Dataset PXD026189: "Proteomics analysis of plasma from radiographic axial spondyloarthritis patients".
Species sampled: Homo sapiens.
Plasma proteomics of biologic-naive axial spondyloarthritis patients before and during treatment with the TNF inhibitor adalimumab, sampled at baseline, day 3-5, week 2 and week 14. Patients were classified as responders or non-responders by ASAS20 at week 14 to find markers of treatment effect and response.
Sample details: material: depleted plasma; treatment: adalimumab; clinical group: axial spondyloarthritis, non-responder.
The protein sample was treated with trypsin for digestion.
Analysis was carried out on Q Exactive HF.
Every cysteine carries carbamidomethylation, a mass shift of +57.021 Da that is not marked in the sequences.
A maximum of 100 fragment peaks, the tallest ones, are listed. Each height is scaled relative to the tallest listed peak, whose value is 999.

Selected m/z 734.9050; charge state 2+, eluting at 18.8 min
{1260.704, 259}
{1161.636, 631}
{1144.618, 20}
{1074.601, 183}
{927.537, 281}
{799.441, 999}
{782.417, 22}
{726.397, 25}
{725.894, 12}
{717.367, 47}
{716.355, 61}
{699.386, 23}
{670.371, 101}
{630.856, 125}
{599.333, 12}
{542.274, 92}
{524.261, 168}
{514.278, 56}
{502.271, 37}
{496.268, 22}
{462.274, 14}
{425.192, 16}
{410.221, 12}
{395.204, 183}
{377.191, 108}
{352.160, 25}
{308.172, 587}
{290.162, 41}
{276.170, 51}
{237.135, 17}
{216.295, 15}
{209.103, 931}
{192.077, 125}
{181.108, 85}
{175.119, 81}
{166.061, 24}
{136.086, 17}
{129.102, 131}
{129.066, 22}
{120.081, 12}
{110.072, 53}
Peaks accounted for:
175.12,y1
502.27,y4
799.44,y7
927.54,y8
1074.60,y9
1161.64,y10
1260.70,y11
630.86,y11^2+
699.39,y12^2+
209.10,b2
308.17,b3
395.20,b4
542.27,b5
670.37,b6
782.42,y7-NH3
1144.62,y10-NH3
290.16,b3-H2O
377.19,b4-H2O
524.26,b5-H2O
181.11,a2
514.28,a5
725.89,parent-H2O^2+
726.40,parent-NH3^2+
237.14,int. HV
276.17,int. FK
462.27,int. VSFK
110.07,H immonium
120.08,F immonium
Shortlist:
- AHVSFKPTVAQQR | 0.99
Modifications: none; Theoretical neutral mass: 1467.7946 Da; Intensity explained: 91%; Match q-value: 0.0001; Protein match: Inter-alpha-trypsin inhibitor heavy chain H2 (ITIH2, P19823); Residues: 247-259; Species: Homo sapiens; Precursor neutral mass: 1467.795 Da